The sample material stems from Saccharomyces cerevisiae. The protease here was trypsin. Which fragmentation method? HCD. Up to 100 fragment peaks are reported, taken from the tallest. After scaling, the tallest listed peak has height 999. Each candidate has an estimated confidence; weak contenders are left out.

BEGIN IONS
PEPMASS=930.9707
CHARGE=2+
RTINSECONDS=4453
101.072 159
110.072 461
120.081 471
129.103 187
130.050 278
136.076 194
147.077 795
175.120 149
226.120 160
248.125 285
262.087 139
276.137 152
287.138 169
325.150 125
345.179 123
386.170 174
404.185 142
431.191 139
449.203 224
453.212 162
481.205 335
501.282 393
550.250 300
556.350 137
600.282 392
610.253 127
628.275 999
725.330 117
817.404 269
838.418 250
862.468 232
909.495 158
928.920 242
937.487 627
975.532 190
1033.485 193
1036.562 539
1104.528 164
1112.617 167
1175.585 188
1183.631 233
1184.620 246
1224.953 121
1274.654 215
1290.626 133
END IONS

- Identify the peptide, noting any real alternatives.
  LDDHFPLVVFQTGSGTQ
Confidence in the match: highly likely
Could also be: none

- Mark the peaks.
  imm(Q) = 101.072 | imm(H) = 110.072 | imm(F) = 120.081 | y1-NH3 = 130.050 | y1 = 147.077 | y2 = 248.125 | int FQ = 276.137 | y3-H2O = 287.138 | y5-H2O = 431.191 | y5 = 449.203 | a4 = 453.212 | b4 = 481.205 | y6 = 550.250 | int PLVVF = 556.350 | a5 = 600.282 | b5 = 628.275 | b6 = 725.330 | b7 = 838.418 | a8 = 909.495 | b8 = 937.487 | b9 = 1036.562 | b10 = 1183.631

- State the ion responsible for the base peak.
  Identity of m/z 628.275: b5 - the first 5 residues (LDDHF), charge 1+.